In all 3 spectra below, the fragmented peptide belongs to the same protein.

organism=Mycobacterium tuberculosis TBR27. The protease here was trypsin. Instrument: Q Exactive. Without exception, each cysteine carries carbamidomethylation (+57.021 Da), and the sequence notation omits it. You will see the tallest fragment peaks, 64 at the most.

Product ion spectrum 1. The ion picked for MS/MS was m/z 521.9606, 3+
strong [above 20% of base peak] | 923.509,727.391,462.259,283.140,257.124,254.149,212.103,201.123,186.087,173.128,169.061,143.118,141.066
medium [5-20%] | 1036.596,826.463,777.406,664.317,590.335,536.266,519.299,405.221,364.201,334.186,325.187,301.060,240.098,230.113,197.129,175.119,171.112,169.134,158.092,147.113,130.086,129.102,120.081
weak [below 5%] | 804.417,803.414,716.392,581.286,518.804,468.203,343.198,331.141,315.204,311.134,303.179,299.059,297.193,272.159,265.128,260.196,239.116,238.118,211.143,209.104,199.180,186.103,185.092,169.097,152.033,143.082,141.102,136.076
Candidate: ANAASLLPVHAMQIK
Confidence: 0.99
What each peak is: 147.11 (y(1)), 260.20 (y(2)), 519.30 (y(4)), 590.34 (y(5)), 727.39 (y(6)), 364.20 (y(6)(2+)), 826.46 (y(7)), 923.51 (y(8)), 462.26 (y(8)(2+)), 1036.60 (y(9)), 518.80 (y(9)(2+)), 186.09 (b(2)), 257.12 (b(3)), 129.10 (y(1)-H2O), 130.09 (y(1)-NH3), 405.22 (y(7)-NH3(2+)), 169.06 (b(2)-NH3), 239.12 (b(3)-H2O), 240.10 (b(3)-NH3), 311.13 (b(4)-NH3), 158.09 (a(2)), 143.08 (int. AA), 169.13 (int. PV-CO), 173.13 (int. SL-CO), 197.13 (int. PV), 201.12 (int. SL), 209.10 (int. HA), 211.14 (int. LP), 212.10 (int. AAS-H2O), 230.11 (int. AAS), 254.15 (int. ASL-H2O), 272.16 (int. ASL), 331.14 (int. AMQ), 334.19 (int. PVH), 343.20 (int. AASL), 468.20 (int. HAMQ), 536.27 (int. PVHAM), 664.32 (int. PVHAMQ)

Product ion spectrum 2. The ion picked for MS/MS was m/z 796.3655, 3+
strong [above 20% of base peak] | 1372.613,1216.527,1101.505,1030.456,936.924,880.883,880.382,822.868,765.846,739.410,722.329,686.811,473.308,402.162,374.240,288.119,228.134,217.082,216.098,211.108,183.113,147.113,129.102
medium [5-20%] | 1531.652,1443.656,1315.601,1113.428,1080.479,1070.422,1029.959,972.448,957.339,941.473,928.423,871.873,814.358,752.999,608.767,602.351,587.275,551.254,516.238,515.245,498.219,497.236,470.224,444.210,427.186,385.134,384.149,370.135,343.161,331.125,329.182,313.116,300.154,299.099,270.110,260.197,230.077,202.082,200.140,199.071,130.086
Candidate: INTDALDNSAGVDCSDHEVNIK
Confidence: 0.99
What each peak is: 147.11 (y(1)), 260.20 (y(2)), 374.24 (y(3)), 473.31 (y(4)), 602.35 (y(5)), 739.41 (y(6)), 941.47 (y(8)), 1101.51 (y(9)), 551.25 (y(9)(2+)), 1216.53 (y(10)), 608.77 (y(10)(2+)), 1315.60 (y(11)), 1372.61 (y(12)), 686.81 (y(12)(2+)), 1443.66 (y(13)), 722.33 (y(13)(2+)), 765.85 (y(14)(2+)), 822.87 (y(15)(2+)), 880.38 (y(16)(2+)), 936.92 (y(17)(2+)), 972.45 (y(18)(2+)), 1029.96 (y(19)(2+)), 1080.48 (y(20)(2+)), 228.13 (b(2)), 329.18 (b(3)), 444.21 (b(4)), 515.25 (b(5)), 129.10 (y(1)-H2O), 130.09 (y(1)-NH3), 814.36 (y(15)-NH3(2+)), 871.87 (y(16)-NH3(2+)), 211.11 (b(2)-NH3), 427.19 (b(4)-NH3), 497.24 (b(5)-H2O), 498.22 (b(5)-NH3), 200.14 (a(2)), 199.07 (int. TD-H2O), 202.08 (int. NS), 216.10 (int. NT), 217.08 (int. TD), 230.08 (int. DN), 270.11 (int. TDA-H2O), 288.12 (int. TDA), 300.15 (int. DAL), 313.12 (int. NTD-H2O), 331.13 (int. NTD), 343.16 (int. LDN), 402.16 (int. NTDA), 880.88 (y(16)(2+)+i), 1030.46 (y(19)(2+)+i)

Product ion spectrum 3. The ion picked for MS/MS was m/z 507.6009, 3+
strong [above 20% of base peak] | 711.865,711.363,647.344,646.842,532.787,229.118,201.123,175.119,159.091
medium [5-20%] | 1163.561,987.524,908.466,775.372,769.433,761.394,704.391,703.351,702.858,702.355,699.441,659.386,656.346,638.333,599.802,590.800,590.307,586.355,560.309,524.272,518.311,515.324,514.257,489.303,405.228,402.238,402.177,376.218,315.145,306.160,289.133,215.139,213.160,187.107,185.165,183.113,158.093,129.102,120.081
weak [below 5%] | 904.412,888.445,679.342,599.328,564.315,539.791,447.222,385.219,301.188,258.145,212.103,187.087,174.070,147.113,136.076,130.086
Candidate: VEIDRFNELVMR
Confidence: 0.99
What each peak is: 175.12 (y(1)), 306.16 (y(2)), 405.23 (y(3)), 518.31 (y(4)), 761.39 (y(6)), 908.47 (y(7)), 532.79 (y(8)(2+)), 646.84 (y(10)(2+)), 711.36 (y(11)(2+)), 229.12 (b(2)), 158.09 (y(1)-NH3), 289.13 (y(2)-NH3), 524.27 (y(8)-NH3(2+)), 638.33 (y(10)-NH3(2+)), 702.36 (y(11)-H2O(2+)), 599.80 (b(10)-NH3(2+)), 201.12 (a(2)), 185.17 (int. LV-CO), 213.16 (int. LV), 385.22 (int. IDR), 514.26 (int. EIDR), 120.08 (immonium F), 647.34 (y(10)(2+)+i), 702.86 (y(11)-H2O(2+)+i), 703.35 (y(11)-H2O(2+)+2i), 711.87 (y(11)(2+)+i)

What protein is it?
NAD-specific glutamate dehydrogenase (gdh, O53203).